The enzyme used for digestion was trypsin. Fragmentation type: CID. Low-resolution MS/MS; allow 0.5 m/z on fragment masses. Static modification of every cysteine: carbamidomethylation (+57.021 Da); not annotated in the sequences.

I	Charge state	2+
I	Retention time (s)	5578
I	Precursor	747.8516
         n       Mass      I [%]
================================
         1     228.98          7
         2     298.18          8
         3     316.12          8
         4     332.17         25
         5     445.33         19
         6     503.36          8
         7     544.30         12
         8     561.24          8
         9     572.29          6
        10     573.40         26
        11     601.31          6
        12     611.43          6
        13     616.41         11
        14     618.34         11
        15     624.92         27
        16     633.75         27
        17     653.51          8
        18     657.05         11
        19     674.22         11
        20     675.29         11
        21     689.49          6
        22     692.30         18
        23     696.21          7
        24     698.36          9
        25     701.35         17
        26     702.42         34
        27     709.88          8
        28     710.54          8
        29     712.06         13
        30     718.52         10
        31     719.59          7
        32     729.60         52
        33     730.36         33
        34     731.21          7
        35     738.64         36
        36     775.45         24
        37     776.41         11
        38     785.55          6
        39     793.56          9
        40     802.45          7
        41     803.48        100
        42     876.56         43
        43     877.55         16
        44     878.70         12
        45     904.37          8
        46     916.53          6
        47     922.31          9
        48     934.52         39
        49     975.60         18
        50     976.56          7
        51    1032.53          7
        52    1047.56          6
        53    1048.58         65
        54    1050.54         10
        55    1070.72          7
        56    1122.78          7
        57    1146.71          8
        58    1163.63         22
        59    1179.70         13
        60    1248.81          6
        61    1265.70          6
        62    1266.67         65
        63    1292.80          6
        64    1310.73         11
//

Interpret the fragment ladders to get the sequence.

The neutral mass is 1493.689 Da for the 2+ precursor at m/z 747.8516.

From the C-terminus, the y series, with water plus one proton (19.018) as its origin:
y(n) 332.17: +313.15 = a gap of unknown composition
y(n) 445.33: +113.16 = L/I
y(n) 573.40: +128.07 = K/Q
y(n) 702.42: +129.02 = E
y(n) 803.48: +101.06 = T
y(n) 934.52: +131.04 = M
y(n) 1048.58: +114.06 = N
y(n) 1179.70: +131.12 = M
y(n) 1266.67: +86.97 = S
Subtracting the last y ion from MH+: 228.03 = perhaps D + L/I, or E + V, or M + P, or N + N (order unknown)

Starting from a proton (1.007), the b series reads from the N-terminus:
b(n) 316.12: +315.11 = perhaps E + W (order unknown)
b(n) 561.24: +245.12 = perhaps M + N (order unknown)
b(n) 692.30: +131.06 = M
b(n) 922.31: +230.01 = perhaps D + D, or E + T, or M + V (order unknown)
b(n) 1050.54: +128.23 = K/Q
b(n) 1163.63: +113.09 = L/I
b(n) 1310.73: +147.10 = F
From: last b ion; to: whole peptide (MH+ - H2O); difference: 165.96 = a gap of unknown composition

So far the sequence reads <gap 228.03>SMNMTE(K/Q)LF<gap 165.96>, with masses in place of the unread parts. Read L as L or I.

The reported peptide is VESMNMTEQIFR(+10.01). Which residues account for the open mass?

228.03: VE, 228.111 by calculation
165.96: R(+10.01), 166.109 by calculation
Whole peptide: calculated 1493.688 Da, measured 1493.689.

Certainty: firm
Peak identities:
298.18 → b3-H2O
316.12 → b3
332.17 → y2
445.33 → y3
544.30 → b5-NH3
561.24 → b5
573.40 → y4
624.92 → y10-H2O++
633.75 → y10++
674.22 → b6-H2O
675.29 → b6-NH3
689.49 → y11-H2O++
692.30 → b6
698.36 → y11++
702.42 → y5
738.64 → prec-H2O++
775.45 → b7-H2O
776.41 → b7-H2O M+1
785.55 → y6-H2O
803.48 → y6
904.37 → b8-H2O
916.53 → y7-H2O
922.31 → b8
934.52 → y7
1032.53 → b9-H2O
1048.58 → y8
1050.54 → b9
1163.63 → b10
1179.70 → y9
1266.67 → y10
1310.73 → b11